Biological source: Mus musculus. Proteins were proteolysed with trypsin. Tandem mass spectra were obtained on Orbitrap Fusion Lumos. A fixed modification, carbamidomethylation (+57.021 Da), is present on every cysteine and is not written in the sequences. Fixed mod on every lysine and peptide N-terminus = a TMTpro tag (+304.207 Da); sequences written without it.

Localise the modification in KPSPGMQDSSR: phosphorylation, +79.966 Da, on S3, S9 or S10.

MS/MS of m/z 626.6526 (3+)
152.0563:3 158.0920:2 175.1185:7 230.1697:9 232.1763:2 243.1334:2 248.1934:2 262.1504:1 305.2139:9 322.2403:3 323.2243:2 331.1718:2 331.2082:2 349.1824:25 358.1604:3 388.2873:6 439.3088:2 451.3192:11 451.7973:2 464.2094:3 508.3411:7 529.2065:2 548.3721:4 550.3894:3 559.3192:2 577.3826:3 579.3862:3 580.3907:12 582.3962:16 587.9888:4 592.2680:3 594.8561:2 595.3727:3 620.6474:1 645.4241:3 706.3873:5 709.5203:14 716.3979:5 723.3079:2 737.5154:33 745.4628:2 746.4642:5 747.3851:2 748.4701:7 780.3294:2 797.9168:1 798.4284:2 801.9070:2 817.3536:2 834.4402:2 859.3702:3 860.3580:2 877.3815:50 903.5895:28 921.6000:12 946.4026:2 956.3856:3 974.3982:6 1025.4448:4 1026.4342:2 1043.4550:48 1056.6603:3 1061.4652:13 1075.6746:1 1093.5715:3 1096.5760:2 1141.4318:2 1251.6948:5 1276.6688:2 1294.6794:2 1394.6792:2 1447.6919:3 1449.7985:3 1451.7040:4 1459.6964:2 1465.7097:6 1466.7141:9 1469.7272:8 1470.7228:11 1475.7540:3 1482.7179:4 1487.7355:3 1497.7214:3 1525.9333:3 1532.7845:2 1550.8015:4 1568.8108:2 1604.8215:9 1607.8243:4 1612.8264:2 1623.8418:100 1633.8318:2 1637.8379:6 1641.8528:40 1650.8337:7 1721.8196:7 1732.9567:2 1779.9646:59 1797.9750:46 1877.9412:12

What is seen for y3 at 349.1824, y4 at 464.2094 and y8 at 877.3815 fits S3 and does not fit S9. Putting the modification on S3 matches y3 at 349.1824, y4 at 464.2094 and y8 at 877.3815; putting it on S10 does not. The modification is on S3: KPS[Phospho]PGMQDSSR.

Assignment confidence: 99%
Assigned peaks:
y1-NH3 158.0920
y1 175.1185
y2 262.1504
whole tag 305.2139
y3-H2O 331.1718
y3 349.1824
y4 464.2094
int PGMQD 529.2065
y5 592.2680
b6-H3PO4++ 594.8561
prec-H2O+++ 620.6474
a1 709.5203
b8-H3PO4++ 716.3979
y6 723.3079
b1 737.5154
y7 780.3294
y8-H2O 859.3702
y8-NH3 860.3580
y8 877.3815
b3-H3PO4 903.5895
y9-H3PO4 946.4026
y10-H3PO4 1043.4550
y10 1141.4318
prec 1877.9412